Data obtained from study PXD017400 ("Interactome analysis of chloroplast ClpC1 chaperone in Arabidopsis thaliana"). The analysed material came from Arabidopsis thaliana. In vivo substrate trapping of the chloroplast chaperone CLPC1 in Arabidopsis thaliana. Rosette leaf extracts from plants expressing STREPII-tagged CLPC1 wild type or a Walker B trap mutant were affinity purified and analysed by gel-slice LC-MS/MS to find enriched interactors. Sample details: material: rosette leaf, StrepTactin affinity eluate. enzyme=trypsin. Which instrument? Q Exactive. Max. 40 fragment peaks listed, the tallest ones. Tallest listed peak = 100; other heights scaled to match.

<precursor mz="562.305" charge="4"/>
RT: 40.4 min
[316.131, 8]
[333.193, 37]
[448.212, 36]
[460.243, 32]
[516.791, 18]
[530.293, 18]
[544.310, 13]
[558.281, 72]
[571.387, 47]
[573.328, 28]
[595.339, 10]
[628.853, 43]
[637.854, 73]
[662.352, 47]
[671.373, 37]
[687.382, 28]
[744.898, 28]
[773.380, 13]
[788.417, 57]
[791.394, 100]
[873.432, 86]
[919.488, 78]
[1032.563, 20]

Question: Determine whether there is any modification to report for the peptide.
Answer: Nope.

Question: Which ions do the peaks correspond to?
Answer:
m/z 333.193: y3+
m/z 448.212: y4+
m/z 460.243: y8++
m/z 516.791: y9++
m/z 530.293: a6+
m/z 558.281: b6+
m/z 573.328: y10++
m/z 628.853: y11-H2O++
m/z 637.854: y11++
m/z 662.352: y6+
m/z 671.373: b7+
m/z 687.382: y12++
m/z 744.898: y13++
m/z 773.380: y7-H2O+
m/z 788.417: y14++
m/z 791.394: y7+
m/z 873.432: b9+
m/z 919.488: y8+
m/z 1032.563: y9+

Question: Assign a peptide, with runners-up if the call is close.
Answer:
* GSDKGILSDVELLKEITDASR (confidence 99%)

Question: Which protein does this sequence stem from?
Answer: Magnesium-chelatase subunit ChlH, chloroplastic (CHLH, Q9FNB0), residues 862 to 882; it is shared, with other genes numbering 1.

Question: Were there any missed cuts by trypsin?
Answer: The missed-cleavage count is 2, with no cut after K4 and K14.

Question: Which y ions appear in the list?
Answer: y3, y4, y6, y7, y8, y9, y10, y11, y12, y13 and y14.